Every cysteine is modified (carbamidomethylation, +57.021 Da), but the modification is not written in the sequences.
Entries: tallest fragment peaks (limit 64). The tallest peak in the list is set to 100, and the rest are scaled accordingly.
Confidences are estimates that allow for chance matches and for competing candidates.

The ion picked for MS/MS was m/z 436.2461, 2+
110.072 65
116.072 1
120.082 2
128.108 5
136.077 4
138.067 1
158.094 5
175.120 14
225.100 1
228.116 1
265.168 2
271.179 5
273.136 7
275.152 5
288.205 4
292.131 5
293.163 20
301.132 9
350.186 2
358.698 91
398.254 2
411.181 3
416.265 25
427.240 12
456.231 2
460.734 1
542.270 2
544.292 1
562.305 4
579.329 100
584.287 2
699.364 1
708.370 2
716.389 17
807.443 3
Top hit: [+42.0106]-LHYQLR (0.99)
Mods: acetylation on the N-terminus
Mass error: +7.4 ppm
Intensity explained: 96%
Neutral mass: 870.478 Da
Assignments: 110.072 imm. H, 128.108 a1+, 136.077 imm. Y, 158.094 y1-NH3+, 175.120 y1+, 265.168 a2+, 271.179 y2-NH3+, 273.136 HY-CO internal, 275.152 b2-H2O+, 288.205 y2+, 292.131 YQ internal, 293.163 b2+, 301.132 HY internal, 350.186 y5-NH3++, 358.698 y5++, 398.254 y3-H2O+, 416.265 y3+, 427.240 precursor-H2O++, 456.231 b3+, 562.305 y4-NH3+, 579.329 y4+, 584.287 b4+, 699.364 y5-NH3+, 716.389 y5+

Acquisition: The sample material stems from Homo sapiens. The peptides come from proteins digested with trypsin. Which fragmentation method? HCD.